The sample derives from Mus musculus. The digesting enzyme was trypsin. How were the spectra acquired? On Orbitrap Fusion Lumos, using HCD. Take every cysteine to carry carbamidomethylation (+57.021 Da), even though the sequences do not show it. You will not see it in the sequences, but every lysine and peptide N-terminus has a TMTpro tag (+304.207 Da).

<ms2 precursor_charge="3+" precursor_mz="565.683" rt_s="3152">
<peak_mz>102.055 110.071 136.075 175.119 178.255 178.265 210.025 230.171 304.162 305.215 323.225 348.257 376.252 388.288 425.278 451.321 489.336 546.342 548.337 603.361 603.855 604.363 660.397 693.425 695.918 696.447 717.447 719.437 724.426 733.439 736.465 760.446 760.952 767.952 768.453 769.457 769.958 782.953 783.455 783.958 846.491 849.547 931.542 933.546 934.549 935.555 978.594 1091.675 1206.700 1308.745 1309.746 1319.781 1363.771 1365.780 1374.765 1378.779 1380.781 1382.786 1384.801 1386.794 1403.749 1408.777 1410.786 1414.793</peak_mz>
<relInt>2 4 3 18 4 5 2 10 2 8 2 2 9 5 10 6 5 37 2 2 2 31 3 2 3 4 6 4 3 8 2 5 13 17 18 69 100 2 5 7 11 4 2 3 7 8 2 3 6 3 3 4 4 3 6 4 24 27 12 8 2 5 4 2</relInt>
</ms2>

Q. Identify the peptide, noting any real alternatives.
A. AIDLEIKER (99%)

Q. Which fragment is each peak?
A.
175.12  y1
304.16  y2
736.47  y3
849.55  y4
425.28  y4²⁺
978.59  y5
1091.68  y6
546.34  y6²⁺
1206.70  y7
603.86  y7²⁺
1319.78  y8
660.40  y8²⁺
376.25  b1
489.34  b2
604.36  b3
717.45  b4
846.49  b5
696.45  b7²⁺
719.44  y3-NH3
348.26  a1
102.06  imm E
305.22  cleaved tag

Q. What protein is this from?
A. Nexilin (Nexn, Q7TPW1), residues 407 to 415.

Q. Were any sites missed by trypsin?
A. 1, located after K7.